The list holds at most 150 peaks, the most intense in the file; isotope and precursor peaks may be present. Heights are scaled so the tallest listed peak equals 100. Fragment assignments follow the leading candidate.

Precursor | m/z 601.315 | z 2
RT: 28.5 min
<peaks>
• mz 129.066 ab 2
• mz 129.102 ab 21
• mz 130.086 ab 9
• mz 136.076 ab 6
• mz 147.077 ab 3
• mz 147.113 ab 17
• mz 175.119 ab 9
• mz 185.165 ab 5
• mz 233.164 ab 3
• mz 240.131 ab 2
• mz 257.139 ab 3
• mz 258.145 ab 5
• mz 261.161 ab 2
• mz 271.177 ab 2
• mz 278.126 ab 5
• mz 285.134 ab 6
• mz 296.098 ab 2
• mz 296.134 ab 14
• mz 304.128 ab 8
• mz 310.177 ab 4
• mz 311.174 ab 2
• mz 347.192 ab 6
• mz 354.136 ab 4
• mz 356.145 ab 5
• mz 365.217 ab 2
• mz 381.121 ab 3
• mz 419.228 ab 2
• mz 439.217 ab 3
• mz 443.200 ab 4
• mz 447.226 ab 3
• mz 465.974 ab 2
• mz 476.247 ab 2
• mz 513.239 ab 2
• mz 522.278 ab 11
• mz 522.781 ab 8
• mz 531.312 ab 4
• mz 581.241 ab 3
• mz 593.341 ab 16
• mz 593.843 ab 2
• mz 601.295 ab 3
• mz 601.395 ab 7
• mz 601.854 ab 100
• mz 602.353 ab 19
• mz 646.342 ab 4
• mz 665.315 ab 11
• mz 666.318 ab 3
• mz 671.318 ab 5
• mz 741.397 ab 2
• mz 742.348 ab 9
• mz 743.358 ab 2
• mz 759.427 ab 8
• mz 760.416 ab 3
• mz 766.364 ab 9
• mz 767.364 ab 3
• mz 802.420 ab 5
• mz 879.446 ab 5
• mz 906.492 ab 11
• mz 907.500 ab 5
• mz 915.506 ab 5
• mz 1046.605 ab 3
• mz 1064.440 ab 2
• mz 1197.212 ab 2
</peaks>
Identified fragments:
y1-18: 129.10
y1-17: 130.09
y1: 147.11
y2-18: 258.15
b3-18: 278.13
b3: 296.13
y3: 347.19
b4: 443.20
int FLDA: 447.23
y9(2+): 522.28
y9(2+) 13C: 522.78
y5: 531.31
y6: 646.34
b6: 671.32
b7: 742.35
b7 13C: 743.36
y7: 759.43
y8: 906.49
y8 13C: 907.50
Best hit: SAHFLDAIAEK
Confidence: 0.99
Could also be: none
PTMs: none
Elemental formula: C54H84N14O17
Monoisotopic mass: 1200.6139 Da
Cleavages seen: 8 of 10
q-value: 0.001
Cleavage: one end was not made by the enzyme

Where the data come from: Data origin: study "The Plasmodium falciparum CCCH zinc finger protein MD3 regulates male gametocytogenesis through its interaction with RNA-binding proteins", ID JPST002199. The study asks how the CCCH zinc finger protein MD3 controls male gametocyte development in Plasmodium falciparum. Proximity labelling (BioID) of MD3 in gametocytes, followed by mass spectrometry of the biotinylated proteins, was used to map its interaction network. Experimental condition: organism: Plasmodium falciparum. enzyme=trypsin. Fragmentation type: HCD.